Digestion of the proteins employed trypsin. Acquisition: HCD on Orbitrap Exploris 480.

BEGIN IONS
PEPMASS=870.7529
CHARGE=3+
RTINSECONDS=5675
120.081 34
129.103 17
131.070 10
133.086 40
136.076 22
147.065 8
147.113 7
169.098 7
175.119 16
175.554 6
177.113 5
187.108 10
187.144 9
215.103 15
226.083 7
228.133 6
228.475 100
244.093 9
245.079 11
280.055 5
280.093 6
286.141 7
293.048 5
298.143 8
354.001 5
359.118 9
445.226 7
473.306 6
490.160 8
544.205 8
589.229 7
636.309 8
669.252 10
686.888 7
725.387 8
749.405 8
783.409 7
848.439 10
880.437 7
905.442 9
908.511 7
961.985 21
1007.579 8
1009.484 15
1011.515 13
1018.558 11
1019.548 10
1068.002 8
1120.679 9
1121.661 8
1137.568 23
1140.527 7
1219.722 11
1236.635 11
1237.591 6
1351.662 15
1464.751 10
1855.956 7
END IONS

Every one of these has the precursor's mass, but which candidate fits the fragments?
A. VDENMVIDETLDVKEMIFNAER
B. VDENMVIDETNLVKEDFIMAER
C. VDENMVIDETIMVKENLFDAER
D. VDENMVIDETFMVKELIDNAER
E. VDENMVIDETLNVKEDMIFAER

It's A: VDENMVIDETLDVKEMIFNAER. Series b and y, matched ions: 15 for A, 8 for B, 9 for C, 8 for D and 9 for E.

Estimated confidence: very high, 99%
Annotation: {"175.119": "y1", "636.309": "y5", "749.405": "y6", "880.437": "y7", "1009.484": "y8", "1137.568": "y9", "1236.635": "y10", "1351.662": "y11", "1464.751": "y12", "783.409": "y13 2+", "905.442": "y15 2+", "961.985": "y16 2+", "1011.515": "y17 2+", "215.103": "b2", "589.229": "b5", "187.108": "a2", "359.118": "int DEN", "490.160": "int DENM", "120.081": "F immonium"}